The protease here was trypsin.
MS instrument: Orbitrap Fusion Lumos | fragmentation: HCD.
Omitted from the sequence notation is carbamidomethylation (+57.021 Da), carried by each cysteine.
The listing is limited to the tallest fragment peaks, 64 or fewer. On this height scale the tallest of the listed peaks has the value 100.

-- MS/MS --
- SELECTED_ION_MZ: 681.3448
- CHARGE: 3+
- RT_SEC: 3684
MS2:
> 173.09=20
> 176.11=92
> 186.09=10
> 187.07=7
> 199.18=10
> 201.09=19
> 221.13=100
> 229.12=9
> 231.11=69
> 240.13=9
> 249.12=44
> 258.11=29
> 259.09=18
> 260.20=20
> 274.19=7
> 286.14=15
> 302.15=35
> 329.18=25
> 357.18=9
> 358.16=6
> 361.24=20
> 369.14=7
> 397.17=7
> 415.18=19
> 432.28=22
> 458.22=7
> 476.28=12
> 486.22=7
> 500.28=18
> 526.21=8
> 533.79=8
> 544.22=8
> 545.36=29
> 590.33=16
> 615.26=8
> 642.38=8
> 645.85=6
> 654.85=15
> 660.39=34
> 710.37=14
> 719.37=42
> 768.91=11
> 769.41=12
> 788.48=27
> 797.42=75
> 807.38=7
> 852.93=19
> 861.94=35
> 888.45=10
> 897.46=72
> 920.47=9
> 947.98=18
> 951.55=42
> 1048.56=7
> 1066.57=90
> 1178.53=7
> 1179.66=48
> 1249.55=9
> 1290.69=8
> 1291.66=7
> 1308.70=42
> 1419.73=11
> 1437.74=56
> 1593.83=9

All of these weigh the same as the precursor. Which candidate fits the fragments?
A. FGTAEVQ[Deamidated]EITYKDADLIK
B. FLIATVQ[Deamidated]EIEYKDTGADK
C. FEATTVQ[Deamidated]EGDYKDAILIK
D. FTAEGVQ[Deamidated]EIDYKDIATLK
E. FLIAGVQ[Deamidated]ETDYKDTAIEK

FTAEGVQ[Deamidated]EIDYKDIATLK, listed as D.

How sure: confident
Explained peaks: 173.09 -> internal TA, 187.07 -> internal EG, 201.09 -> internal AE, 221.13 -> a2, 229.12 -> internal VQ[Deamidated], 231.11 -> b2-18, 249.12 -> b2, 258.11 -> internal AEG, 259.09 -> internal Q[Deamidated]E, 260.20 -> y2, 286.14 -> internal EGV, 302.15 -> b3-18, 357.18 -> internal AEGV, 358.16 -> internal VQ[Deamidated]E, 361.24 -> y3, 415.18 -> internal EGVQ[Deamidated], 432.28 -> y4, 476.28 -> y8^2, 533.79 -> y9^2, 545.36 -> y5, 590.33 -> y10^2, 642.38 -> y6-18, 645.85 -> y11-18^2, 654.85 -> y11^2, 660.39 -> y6, 710.37 -> y12-18^2, 719.37 -> y12^2, 768.91 -> y13^2, 769.41 -> y13^2 13C, 788.48 -> y7, 797.42 -> y14^2, 852.93 -> y15-18^2, 861.94 -> y15^2, 888.45 -> y16-18^2, 897.46 -> y16^2, 947.98 -> y17^2, 951.55 -> y8, 1048.56 -> y9-18, 1066.57 -> y9, 1179.66 -> y10, 1290.69 -> y11-18, 1308.70 -> y11, 1419.73 -> y12-18, 1437.74 -> y12, 1593.83 -> y14